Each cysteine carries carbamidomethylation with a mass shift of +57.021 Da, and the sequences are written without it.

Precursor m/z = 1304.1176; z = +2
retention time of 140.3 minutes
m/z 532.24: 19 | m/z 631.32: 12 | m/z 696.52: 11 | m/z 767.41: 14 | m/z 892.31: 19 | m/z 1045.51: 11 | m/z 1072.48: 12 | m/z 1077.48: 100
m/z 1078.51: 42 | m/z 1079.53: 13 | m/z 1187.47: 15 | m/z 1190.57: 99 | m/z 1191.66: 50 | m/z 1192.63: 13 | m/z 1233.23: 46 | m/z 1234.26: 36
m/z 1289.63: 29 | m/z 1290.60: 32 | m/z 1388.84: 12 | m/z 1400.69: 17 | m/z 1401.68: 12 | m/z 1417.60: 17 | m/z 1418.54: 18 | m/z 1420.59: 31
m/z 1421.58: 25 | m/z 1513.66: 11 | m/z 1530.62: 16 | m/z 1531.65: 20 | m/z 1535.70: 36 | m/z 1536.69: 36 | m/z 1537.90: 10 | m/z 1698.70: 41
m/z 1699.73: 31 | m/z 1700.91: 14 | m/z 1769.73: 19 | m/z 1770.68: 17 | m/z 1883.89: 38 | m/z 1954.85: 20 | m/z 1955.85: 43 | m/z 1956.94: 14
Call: AAPENAVANAYDMVIN[Ammonia-loss]GYEVGGGSVR
Conf.: 35%
Precursor neutral mass: 2606.221 Da
What each peak is:
mz,ion
532.24,y6
631.32,y7
892.31,b10-NH3
1072.48,b11
1077.48,y11
1078.51,y11 iso1
1187.47,b12
1190.57,y12
1191.66,y12 iso1
1233.23,y24 2+
1289.63,y13
1400.69,b14-NH3
1401.68,b14-NH3 iso1
1417.60,b14
1418.54,b14 iso1
1420.59,y14
1421.58,y14 iso1
1513.66,b15-NH3
1530.62,b15
1535.70,y15
1536.69,y15 iso1
1698.70,y16
1699.73,y16 iso1
1769.73,y17
1770.68,y17 iso1
1883.89,y18
1954.85,y19

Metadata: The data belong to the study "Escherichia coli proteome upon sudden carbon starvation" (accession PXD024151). The sample under study is from Escherichia coli. Sample conditions: material: cells. The digestion used trypsin. The measurements used LTQ Orbitrap Elite as the mass spectrometer and CID for fragmentation. Fragment tolerance: 0.5 m/z.